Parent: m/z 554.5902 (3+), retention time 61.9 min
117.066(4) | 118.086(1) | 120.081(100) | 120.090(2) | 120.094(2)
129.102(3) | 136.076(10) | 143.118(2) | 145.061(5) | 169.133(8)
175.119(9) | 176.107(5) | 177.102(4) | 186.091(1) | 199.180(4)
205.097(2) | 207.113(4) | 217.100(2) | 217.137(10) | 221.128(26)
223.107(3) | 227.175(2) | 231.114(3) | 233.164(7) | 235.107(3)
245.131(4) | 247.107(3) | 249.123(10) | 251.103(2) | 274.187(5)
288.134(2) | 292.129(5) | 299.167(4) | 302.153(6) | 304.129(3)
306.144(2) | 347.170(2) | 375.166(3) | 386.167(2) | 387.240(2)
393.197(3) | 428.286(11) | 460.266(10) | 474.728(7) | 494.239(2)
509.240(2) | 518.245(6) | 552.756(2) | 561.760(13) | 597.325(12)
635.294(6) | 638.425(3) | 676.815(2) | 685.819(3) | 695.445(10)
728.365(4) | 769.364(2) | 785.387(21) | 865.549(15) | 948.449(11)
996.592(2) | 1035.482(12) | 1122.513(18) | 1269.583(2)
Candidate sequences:
1. SGFTFSSYGMHWVR: 99%
Modifications: none; Elemental formula: C77H104N20O20S; Bond coverage: 12 of 13; Order taken from the database: S1-G2
Fragment ions:
117.066(4) "a(2)" | 118.086(1) "?" | 120.081(100) "Imm-F" | 120.090(2) "?" | 120.094(2) "?"
129.102(3) "?" | 136.076(10) "Imm-Y" | 143.118(2) "?" | 145.061(5) "b(2)" | 169.133(8) "?"
175.119(9) "y(1)" | 176.107(5) "?" | 177.102(4) "int GF-CO" | 186.091(1) "?" | 199.180(4) "?"
205.097(2) "int GF" | 207.113(4) "int FS-CO" | 217.100(2) "?" | 217.137(10) "?" | 221.128(26) "int FT-CO"
223.107(3) "int SY-CO" | 227.175(2) "?" | 231.114(3) "int FT-H2O" | 233.164(7) "?" | 235.107(3) "int FS"
245.131(4) "?" | 247.107(3) "?" | 249.123(10) "int FT" | 251.103(2) "int SY" | 274.187(5) "y(2)"
288.134(2) "int GFT-H2O" | 292.129(5) "b(3)" | 299.167(4) "y(4)(2+)" | 302.153(6) "?" | 304.129(3) "?"
306.144(2) "int GFT" | 347.170(2) "?" | 375.166(3) "b(4)-H2O" | 386.167(2) "?" | 387.240(2) "?"
393.197(3) "y(6)(2+)" | 428.286(11) "?" | 460.266(10) "y(3)" | 474.728(7) "y(7)(2+)" | 494.239(2) "?"
509.240(2) "y(8)-H2O(2+)" | 518.245(6) "y(8)(2+)" | 552.756(2) "y(9)-H2O(2+)" | 561.760(13) "y(9)(2+)" | 597.325(12) "y(4)"
635.294(6) "y(10)(2+)" | 638.425(3) "?" | 676.815(2) "y(11)-H2O(2+)" | 685.819(3) "y(11)(2+)" | 695.445(10) "?"
728.365(4) "y(5)" | 769.364(2) "?" | 785.387(21) "y(6)" | 865.549(15) "?" | 948.449(11) "y(7)"
996.592(2) "?" | 1035.482(12) "y(8)" | 1122.513(18) "y(9)" | 1269.583(2) "y(10)"

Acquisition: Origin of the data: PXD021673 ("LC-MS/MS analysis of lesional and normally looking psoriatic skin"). The sample comes from Homo sapiens. Sample conditions: material: healthy skin; clinical group: healthy volunteer. The protein sample was treated with trypsin for digestion. MS2 spectra: HCD, acquired on Q Exactive.